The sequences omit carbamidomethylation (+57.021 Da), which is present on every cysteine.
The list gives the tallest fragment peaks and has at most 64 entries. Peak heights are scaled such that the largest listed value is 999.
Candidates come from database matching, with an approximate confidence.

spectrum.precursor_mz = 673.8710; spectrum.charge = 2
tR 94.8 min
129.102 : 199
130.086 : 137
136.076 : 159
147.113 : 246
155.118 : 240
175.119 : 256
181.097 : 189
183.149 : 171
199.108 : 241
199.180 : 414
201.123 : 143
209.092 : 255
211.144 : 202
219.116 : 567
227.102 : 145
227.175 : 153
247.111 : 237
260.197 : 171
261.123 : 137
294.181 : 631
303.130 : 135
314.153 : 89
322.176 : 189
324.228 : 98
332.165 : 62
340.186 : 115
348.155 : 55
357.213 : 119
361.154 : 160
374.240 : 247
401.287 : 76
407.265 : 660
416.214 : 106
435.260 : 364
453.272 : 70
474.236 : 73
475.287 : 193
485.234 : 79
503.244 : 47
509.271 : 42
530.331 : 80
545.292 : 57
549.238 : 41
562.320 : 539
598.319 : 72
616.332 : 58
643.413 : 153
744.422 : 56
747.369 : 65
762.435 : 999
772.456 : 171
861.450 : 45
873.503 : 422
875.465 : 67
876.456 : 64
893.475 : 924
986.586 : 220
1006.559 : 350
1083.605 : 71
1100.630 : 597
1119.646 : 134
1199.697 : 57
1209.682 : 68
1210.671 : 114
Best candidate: M(+15.99)VNLTELELIR (prob. 0.99)
Mods: oxidation on M1 | Theoretical neutral mass: 1345.7275 Da | Precursor mass error: -0.1 ppm | Bonds covered: 9 of 10 | Protein's organism: Mus musculus | Order not fixed by the main ion series: none
Fragment matches: 175.119 (y1+), 401.287 (y3+), 530.331 (y4+), 643.413 (y5+), 772.456 (y6+), 873.503 (y7+), 986.586 (y8+), 1100.630 (y9+), 1199.697 (y10+), 247.111 (b2+), 361.154 (b3+), 474.236 (b4+), 1083.605 (y9-NH3+), 219.116 (a2+)
Likely interfering peptide: EPLLMSISTNLK (2+, m/z 673.37): 147.113 (y1+), 227.102 (b2+), 260.197 (y2+), 340.186 (b3+), 374.240 (y3+), 453.272 (b4+), 475.287 (y4+), 562.320 (y5+), 762.435 (y7+), 893.475 (y8+), 1006.559 (y9+), 1119.646 (y10+)

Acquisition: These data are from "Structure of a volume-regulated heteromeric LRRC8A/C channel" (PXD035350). The study covers Homo sapiens and Mus musculus. Digestion: trypsin. The spectra were recorded on Orbitrap Exploris 480.